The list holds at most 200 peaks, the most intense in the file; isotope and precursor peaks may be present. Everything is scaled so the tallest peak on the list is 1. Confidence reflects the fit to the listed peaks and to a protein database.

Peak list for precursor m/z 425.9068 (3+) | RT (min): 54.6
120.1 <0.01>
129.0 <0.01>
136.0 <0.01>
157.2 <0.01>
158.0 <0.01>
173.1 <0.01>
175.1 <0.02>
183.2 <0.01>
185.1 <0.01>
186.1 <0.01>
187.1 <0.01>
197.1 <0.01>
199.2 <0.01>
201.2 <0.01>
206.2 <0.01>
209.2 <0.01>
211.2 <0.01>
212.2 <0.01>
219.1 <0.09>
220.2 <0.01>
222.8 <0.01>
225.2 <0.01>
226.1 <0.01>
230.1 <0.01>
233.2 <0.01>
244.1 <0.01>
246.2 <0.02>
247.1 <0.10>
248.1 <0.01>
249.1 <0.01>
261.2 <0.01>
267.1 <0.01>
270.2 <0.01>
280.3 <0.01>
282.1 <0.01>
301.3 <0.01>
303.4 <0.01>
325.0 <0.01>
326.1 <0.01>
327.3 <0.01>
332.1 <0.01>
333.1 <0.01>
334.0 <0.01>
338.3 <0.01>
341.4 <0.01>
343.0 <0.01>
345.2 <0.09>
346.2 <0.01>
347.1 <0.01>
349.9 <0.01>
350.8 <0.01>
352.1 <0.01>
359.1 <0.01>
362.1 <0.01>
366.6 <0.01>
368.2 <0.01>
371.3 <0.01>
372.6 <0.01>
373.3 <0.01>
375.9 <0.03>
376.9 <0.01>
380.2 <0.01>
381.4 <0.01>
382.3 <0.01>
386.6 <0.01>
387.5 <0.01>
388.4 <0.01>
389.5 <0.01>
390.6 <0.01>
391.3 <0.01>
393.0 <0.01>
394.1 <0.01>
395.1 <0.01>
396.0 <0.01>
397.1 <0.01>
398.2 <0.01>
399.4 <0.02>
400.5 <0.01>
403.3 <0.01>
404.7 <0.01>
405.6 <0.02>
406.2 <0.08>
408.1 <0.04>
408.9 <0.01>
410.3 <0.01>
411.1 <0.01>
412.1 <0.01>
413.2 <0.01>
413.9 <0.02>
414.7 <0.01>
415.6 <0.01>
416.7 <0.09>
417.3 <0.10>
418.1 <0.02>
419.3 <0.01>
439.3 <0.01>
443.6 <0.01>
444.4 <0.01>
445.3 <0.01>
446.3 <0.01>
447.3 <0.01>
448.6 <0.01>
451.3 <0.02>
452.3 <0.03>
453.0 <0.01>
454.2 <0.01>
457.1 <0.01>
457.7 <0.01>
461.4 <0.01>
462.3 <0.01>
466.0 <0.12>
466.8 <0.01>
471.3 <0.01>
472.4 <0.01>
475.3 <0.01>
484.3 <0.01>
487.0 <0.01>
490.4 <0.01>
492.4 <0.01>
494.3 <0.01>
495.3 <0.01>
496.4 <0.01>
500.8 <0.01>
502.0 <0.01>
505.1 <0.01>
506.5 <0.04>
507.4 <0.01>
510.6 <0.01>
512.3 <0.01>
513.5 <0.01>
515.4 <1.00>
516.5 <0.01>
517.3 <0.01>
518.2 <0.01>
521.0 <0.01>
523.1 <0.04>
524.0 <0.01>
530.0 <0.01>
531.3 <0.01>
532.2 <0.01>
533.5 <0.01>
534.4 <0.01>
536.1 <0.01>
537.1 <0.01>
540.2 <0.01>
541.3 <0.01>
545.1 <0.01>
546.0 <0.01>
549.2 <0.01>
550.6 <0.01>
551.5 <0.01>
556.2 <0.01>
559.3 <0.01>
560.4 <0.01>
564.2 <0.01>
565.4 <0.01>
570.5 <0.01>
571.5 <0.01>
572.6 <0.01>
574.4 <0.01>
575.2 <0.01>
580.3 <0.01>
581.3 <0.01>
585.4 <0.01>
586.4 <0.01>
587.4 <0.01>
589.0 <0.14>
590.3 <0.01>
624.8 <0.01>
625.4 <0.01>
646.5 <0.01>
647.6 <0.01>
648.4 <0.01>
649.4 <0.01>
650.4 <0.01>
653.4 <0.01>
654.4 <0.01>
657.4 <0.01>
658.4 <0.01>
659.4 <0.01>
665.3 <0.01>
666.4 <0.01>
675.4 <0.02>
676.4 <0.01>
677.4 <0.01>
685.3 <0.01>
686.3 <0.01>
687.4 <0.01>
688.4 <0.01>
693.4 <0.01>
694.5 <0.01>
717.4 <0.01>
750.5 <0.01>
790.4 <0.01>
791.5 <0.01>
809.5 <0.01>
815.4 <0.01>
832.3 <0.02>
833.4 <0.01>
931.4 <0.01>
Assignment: VFVDKQDVVAR
Chance of being right: 0.99
PTMs: none
Mass error: +0.2 ppm
Share of listed intensity explained: 56%
Backbone bonds with an ion: 6 of 10
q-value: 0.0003
Taxon: Pisum sativum
Order taken from the database: D4-D7, A10-R11
Peak assignments: 246.2: y2 | 345.2: y3 | 466.0: y8 2+ | 515.4: y9 2+ | 589.0: y10 2+ | 247.1: b2 | 416.7: b7 2+ | 219.1: a2

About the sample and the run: The sample analysed here came from Lathyrus oleraceus. The sample: strain: k-3358 (low responsive); material: root; treatment: non-inoculated control; time: 4 weeks growth; medium: non-sterile soil. The enzyme used for digestion was trypsin. The peptide ions were fragmented by CID; the mass spectrometer was LTQ Orbitrap. Fragment masses are of low resolution, good to about 0.5 m/z.